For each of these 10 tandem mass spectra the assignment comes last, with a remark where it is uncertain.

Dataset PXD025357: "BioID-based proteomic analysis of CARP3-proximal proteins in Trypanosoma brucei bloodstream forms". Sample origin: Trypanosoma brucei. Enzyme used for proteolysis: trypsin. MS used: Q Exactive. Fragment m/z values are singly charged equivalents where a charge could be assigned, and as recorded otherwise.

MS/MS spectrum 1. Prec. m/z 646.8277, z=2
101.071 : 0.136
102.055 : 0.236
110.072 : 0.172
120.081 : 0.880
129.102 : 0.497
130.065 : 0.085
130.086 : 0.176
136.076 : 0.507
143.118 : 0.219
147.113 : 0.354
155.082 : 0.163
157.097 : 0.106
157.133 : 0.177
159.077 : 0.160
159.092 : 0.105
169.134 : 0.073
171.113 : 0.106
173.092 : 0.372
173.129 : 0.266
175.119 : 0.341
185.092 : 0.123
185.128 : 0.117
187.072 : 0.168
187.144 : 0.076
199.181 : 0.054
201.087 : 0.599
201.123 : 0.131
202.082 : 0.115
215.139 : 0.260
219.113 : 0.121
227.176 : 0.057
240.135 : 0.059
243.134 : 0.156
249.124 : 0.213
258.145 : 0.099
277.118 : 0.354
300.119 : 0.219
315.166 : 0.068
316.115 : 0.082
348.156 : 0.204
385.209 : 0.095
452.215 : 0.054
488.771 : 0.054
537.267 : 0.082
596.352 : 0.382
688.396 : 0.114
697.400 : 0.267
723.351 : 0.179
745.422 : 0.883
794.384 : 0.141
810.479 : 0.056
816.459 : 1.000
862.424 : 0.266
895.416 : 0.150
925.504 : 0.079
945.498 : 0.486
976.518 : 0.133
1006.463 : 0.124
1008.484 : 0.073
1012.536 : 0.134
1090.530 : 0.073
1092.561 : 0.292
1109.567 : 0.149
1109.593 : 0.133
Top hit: AEFEAGGTLLER [very strong]
Backbone bonds with an ion: 6 of 11 | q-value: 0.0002 | Order not shown by the fragments: A1-E2, G7-E11
Marked peaks: 102.055 is imm E | 120.081 is imm F | 173.092 is a2 | 175.119 is y1 | 201.087 is b2 | 348.156 is b3 | 688.396 is y6 | 745.422 is y7 | 816.459 is y8 | 945.498 is y9 | 1092.561 is y10

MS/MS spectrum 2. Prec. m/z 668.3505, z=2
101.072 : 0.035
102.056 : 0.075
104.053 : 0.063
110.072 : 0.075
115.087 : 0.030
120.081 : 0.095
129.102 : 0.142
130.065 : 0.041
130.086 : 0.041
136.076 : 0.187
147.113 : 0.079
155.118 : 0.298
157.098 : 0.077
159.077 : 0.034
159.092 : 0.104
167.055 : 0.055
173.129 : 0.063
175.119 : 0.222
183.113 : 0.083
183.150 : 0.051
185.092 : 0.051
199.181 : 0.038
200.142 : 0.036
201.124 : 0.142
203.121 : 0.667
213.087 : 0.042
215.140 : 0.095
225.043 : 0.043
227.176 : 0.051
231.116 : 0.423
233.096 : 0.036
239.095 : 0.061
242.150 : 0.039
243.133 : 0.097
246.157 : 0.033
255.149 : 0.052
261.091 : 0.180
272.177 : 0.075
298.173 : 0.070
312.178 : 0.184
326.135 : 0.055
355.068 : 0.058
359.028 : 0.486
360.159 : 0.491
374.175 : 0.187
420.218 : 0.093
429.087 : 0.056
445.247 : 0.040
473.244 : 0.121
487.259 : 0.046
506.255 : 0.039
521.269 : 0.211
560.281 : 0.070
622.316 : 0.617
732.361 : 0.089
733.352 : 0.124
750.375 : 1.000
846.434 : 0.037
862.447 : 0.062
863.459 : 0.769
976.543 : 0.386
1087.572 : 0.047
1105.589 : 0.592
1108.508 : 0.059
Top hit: VMELLQTTSSAR [very strong]
Backbone bonds with an ion: 9 of 11 | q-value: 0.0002 | Order not shown by the fragments: V1-M2
Marked peaks: 101.072 is imm Q | 102.056 is imm E | 104.053 is imm M | 159.077 is internal SA | 175.119 is y1 | 199.181 is internal LL-CO | 203.121 is a2 | 215.140 is internal EL-CO | 227.176 is internal LL | 231.116 is b2 | 233.096 is internal ME-CO | 242.150 is internal LQ | 243.133 is internal EL | 246.157 is y2 | 261.091 is internal ME | 360.159 is b3 | 374.175 is internal MEL | 420.218 is y4 | 445.247 is a4 | 473.244 is b4 | 487.259 is internal MELL | 521.269 is y5 | 622.316 is y6 | 732.361 is y7-H2O | 733.352 is y7-NH3 | 750.375 is y7 | 846.434 is y8-NH3 | 863.459 is y8 | 976.543 is y9 | 1087.572 is y10-H2O | 1105.589 is y10

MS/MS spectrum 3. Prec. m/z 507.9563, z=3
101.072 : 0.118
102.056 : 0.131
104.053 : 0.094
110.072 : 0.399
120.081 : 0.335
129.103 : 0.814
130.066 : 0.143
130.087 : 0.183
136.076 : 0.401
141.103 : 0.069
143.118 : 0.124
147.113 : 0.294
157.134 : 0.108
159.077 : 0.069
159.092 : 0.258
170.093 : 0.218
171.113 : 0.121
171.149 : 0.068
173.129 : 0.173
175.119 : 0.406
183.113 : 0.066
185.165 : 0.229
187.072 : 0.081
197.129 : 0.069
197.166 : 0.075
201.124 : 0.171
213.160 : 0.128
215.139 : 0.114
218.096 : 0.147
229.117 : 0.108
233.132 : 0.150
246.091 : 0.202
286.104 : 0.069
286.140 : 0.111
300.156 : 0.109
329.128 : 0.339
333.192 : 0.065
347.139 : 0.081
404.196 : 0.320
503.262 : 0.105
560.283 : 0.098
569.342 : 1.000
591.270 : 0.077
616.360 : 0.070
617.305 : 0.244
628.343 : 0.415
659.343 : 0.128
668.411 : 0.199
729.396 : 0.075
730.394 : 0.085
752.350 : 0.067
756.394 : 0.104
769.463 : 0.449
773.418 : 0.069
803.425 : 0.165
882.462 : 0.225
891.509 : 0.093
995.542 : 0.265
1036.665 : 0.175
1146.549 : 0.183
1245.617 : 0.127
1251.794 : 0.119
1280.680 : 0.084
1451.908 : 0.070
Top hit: KLGEVLGGHVQAWK [strong]
Backbone bonds with an ion: 6 of 13 | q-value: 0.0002 | Order not shown by the fragments: K1-L2, G3-V5, G7-H9, V10-A12
Marked peaks: 101.072 is imm Q | 102.056 is imm E | 110.072 is imm H | 129.103 is y1-H2O | 130.087 is y1-NH3 | 141.103 is b3-H2O²⁺ | 147.113 is y1 | 159.092 is imm W | 333.192 is y2 | 882.462 is y8 | 891.509 is b9 | 995.542 is y9 | 1280.680 is y12

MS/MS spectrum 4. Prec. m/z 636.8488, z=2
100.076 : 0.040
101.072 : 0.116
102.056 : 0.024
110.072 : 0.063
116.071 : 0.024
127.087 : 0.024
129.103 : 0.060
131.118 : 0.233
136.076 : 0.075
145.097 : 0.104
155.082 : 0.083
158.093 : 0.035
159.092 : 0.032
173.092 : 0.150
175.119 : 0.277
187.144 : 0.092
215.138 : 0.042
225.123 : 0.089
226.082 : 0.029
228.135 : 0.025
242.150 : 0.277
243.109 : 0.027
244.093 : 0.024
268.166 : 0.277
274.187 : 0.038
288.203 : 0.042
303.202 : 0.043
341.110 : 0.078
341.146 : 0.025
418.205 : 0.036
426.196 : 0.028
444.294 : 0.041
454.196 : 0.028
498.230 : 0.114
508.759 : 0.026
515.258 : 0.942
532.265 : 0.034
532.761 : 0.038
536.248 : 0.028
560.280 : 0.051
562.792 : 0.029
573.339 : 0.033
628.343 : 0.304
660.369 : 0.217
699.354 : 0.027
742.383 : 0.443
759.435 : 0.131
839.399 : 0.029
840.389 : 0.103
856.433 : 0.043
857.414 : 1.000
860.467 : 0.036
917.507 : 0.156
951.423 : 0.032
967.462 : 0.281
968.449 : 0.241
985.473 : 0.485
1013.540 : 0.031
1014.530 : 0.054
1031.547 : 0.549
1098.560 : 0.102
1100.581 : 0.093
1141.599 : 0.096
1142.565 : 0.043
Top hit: IQNGTVSEAVVR [very strong]
Backbone bonds with an ion: 8 of 11 | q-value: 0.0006 | Order not shown by the fragments: I1-Q2, G4-T5, A9-V10
Marked peaks: 101.072 is imm Q | 102.056 is imm E | 158.093 is y1-NH3 | 175.119 is y1 | 225.123 is b2-NH3 | 242.150 is b2 | 274.187 is y2 | 444.294 is y4 | 573.339 is y5 | 628.343 is prec-NH3²⁺ | 660.369 is y6 | 759.435 is y7 | 917.507 is y9 | 1013.540 is y10-H2O | 1014.530 is y10-NH3 | 1031.547 is y10 | 1141.599 is y11-H2O

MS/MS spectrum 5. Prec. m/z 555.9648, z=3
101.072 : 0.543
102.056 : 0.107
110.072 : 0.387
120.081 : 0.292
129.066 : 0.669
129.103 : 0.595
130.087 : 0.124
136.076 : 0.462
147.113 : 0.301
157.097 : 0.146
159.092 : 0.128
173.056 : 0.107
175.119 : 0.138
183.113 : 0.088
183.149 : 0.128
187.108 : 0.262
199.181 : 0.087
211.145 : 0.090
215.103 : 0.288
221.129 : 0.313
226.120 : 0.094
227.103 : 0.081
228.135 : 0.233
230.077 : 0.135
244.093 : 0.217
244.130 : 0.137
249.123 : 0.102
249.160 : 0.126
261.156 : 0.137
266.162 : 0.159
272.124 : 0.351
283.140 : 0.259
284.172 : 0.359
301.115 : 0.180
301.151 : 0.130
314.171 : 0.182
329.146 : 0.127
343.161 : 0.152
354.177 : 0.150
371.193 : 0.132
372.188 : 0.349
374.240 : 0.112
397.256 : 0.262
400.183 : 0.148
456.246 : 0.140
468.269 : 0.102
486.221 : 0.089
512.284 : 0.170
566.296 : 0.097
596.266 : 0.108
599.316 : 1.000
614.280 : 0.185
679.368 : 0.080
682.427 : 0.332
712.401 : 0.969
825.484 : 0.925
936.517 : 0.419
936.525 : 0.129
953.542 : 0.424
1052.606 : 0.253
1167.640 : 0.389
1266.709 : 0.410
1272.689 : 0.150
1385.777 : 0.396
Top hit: AGDGVVDVQLISDLHK [very strong]
Backbone bonds with an ion: 14 of 15 | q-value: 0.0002 | Order not shown by the fragments: A1-G2
Marked peaks: 101.072 is a2 | 110.072 is imm H | 129.066 is b2 | 129.103 is y1-H2O | 130.087 is y1-NH3 | 147.113 is y1 | 157.097 is internal GV | 173.056 is internal GD | 187.108 is internal VD-CO | 215.103 is internal VD | 228.135 is internal VQ | 230.077 is internal GDG | 244.093 is b3 | 266.162 is y2-H2O | 272.124 is internal DGV | 284.172 is y2 | 301.115 is b4 | 314.171 is internal VVD | 329.146 is internal GDGV | 343.161 is internal DVQ | 371.193 is internal DGVV | 372.188 is a5 | 397.256 is y3 | 400.183 is b5 | 456.246 is internal DVQL | 468.269 is y8-H2O²⁺ | 512.284 is y4 | 596.266 is b7-H2O | 599.316 is y5 | 614.280 is b7 | 712.401 is y6 | 825.484 is y7 | 936.517 is y8-NH3 | 953.542 is y8 | 1052.606 is y9 | 1167.640 is y10 | 1266.709 is y11

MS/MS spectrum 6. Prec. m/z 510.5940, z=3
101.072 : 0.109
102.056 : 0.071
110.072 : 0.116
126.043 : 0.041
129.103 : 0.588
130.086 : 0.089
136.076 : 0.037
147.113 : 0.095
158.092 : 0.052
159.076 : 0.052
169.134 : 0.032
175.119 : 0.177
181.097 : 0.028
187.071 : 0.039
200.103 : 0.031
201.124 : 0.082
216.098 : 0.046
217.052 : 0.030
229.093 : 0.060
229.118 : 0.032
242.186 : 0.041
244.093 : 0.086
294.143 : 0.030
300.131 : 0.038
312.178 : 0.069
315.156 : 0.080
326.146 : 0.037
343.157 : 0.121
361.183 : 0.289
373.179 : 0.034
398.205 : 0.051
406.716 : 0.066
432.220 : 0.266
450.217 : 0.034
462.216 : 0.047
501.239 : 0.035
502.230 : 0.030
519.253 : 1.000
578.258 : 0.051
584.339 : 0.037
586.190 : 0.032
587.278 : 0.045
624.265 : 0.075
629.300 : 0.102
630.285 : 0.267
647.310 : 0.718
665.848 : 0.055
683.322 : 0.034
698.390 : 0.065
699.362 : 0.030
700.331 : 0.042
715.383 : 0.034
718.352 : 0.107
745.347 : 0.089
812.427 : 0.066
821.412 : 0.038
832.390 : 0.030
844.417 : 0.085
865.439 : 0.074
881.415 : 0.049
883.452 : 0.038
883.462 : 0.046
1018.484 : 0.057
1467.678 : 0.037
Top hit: IKNEVNNAQSAGER [very strong]
Backbone bonds with an ion: 9 of 13 | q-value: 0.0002 | Order not shown by the fragments: I1-K2, N3-V5, G12-E13
Marked peaks: 101.072 is imm Q | 102.056 is imm E | 158.092 is y1-NH3 | 159.076 is internal SA | 175.119 is y1 | 181.097 is y3²⁺ | 187.071 is internal GE | 200.103 is internal AQ | 201.124 is internal EV-CO | 216.098 is internal QS | 229.093 is internal NN | 229.118 is internal EV | 242.186 is b2 | 244.093 is internal NE | 300.131 is internal NNA | 315.156 is y6-H2O²⁺ | 361.183 is y3 | 398.205 is b7-NH3²⁺ | 406.716 is b7²⁺ | 432.220 is y4 | 501.239 is y5-H2O | 502.230 is y5-NH3 | 519.253 is y5 | 584.339 is b5 | 629.300 is y6-H2O | 630.285 is y6-NH3 | 647.310 is y6 | 698.390 is b6 | 700.331 is y7-H2O | 718.352 is y7 | 812.427 is b7 | 832.390 is y8 | 883.462 is b8

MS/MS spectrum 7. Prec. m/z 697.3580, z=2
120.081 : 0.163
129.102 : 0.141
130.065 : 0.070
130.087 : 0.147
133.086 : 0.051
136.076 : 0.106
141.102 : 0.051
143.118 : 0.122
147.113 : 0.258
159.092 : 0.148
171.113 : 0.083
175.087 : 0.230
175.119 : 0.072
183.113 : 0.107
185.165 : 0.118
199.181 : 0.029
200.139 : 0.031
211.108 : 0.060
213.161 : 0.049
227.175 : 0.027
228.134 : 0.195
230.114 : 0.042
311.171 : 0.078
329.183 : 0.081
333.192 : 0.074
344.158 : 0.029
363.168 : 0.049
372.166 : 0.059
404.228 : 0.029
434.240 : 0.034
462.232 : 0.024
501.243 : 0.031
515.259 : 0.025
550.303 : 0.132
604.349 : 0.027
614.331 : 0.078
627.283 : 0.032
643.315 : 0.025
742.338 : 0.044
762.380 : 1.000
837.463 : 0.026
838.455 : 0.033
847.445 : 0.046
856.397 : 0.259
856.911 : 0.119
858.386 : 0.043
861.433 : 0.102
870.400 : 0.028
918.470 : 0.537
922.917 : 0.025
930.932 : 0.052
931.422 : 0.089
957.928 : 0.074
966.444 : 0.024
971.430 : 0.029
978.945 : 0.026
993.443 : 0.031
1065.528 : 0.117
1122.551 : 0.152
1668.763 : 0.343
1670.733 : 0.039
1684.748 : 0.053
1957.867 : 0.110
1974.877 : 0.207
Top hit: GLTGFGVPDEFVR [very strong]
Backbone bonds with an ion: 7 of 12 | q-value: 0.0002 | Order not shown by the fragments: G1-L2, G6-V7, P8-D9, E10-V12
Marked peaks: 120.081 is imm F | 143.118 is a2 | 171.113 is b2 | 175.119 is y1 | 311.171 is b4-H2O | 329.183 is b4 | 363.168 is internal TGFG | 404.228 is y3-NH3 | 515.259 is b6-H2O | 550.303 is y4 | 614.331 is b7-H2O | 762.380 is y6 | 918.470 is y8 | 1065.528 is y9 | 1122.551 is y10

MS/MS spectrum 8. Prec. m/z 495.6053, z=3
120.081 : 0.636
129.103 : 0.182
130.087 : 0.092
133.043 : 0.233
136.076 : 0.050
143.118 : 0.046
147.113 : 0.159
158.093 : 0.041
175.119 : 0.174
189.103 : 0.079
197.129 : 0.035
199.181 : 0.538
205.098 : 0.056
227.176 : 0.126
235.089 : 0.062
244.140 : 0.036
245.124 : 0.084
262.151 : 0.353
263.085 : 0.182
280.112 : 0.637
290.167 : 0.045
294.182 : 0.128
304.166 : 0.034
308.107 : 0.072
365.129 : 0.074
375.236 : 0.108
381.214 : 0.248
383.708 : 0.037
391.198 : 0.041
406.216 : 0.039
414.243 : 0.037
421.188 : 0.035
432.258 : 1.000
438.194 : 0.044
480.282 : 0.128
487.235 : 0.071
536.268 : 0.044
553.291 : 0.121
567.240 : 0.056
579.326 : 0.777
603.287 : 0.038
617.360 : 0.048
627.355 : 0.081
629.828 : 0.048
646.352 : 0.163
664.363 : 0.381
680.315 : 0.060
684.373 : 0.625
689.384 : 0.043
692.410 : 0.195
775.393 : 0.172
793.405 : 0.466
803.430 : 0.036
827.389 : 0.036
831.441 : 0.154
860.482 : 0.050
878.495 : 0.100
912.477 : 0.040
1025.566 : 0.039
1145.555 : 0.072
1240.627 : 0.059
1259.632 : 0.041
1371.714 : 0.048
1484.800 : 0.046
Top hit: LLREHQELQYR [weak]; else YARLERMLASFK [very weak]
More than one peptide fits the precursor and some of the fragments.
Marked peaks (first sequence): 136.076 is imm Y | 158.093 is y1-NH3 | 175.119 is y1 | 199.181 is a2 | 227.176 is b2 | 290.167 is y4²⁺ | 579.326 is y4 | 1240.627 is y9-H2O | 1371.714 is y10 | 1484.800 is prec

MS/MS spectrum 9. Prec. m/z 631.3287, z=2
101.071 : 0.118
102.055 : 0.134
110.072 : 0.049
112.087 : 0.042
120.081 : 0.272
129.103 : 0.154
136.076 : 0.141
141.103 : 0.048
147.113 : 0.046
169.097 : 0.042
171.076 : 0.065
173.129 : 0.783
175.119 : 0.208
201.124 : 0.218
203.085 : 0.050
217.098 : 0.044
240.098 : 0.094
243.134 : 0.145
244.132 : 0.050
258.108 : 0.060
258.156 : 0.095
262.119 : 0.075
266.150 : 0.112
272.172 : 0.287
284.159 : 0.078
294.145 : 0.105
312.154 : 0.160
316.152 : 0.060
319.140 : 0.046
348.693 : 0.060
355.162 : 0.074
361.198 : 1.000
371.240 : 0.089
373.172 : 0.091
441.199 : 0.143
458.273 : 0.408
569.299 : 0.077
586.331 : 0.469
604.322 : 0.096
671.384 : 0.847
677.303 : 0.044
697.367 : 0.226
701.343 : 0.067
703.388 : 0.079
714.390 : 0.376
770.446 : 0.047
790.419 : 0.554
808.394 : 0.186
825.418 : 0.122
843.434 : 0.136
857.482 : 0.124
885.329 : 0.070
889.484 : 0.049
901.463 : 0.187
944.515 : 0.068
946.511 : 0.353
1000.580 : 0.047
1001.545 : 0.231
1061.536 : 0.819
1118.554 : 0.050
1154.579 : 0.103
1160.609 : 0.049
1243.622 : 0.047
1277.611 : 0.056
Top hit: TVDGVSVKDWR [very strong]
Backbone bonds with an ion: 9 of 10 | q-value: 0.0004 | Order not shown by the fragments: K8-D9
Marked peaks: 112.087 is imm R-NH3 | 173.129 is a2 | 175.119 is y1 | 201.124 is b2 | 316.152 is b3 | 355.162 is b4-H2O | 361.198 is y2 | 373.172 is b4 | 604.322 is y4 | 703.388 is y5 | 790.419 is y6 | 889.484 is y7 | 901.463 is b9 | 946.511 is y8 | 1061.536 is y9 | 1160.609 is y10

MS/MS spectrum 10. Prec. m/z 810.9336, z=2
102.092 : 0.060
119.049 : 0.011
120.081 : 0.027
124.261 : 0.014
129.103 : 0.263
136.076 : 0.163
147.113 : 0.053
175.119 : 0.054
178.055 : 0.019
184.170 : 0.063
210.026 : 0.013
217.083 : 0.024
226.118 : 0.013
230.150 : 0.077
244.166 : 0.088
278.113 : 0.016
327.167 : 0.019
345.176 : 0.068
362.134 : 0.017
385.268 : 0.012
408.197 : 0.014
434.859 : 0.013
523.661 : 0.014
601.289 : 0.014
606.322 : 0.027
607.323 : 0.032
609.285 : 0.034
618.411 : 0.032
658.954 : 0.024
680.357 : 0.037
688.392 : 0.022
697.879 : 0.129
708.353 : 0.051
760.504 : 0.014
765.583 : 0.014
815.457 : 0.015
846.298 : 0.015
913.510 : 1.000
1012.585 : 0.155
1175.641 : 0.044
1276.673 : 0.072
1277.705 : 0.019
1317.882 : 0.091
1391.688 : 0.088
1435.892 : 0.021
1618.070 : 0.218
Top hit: TKDTYVPQALESLR [very strong]
Backbone bonds with an ion: 7 of 13 | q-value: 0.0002 | Order not shown by the fragments: T1-K2, P7-Q8, A9-L13
Marked peaks: 136.076 is imm Y | 175.119 is y1 | 217.083 is internal DT | 226.118 is internal PQ | 230.150 is b2 | 327.167 is b3-H2O | 345.176 is b3 | 609.285 is b5 | 680.357 is a6 | 688.392 is y6 | 708.353 is b6 | 913.510 is y8 | 1012.585 is y9 | 1175.641 is y10 | 1276.673 is y11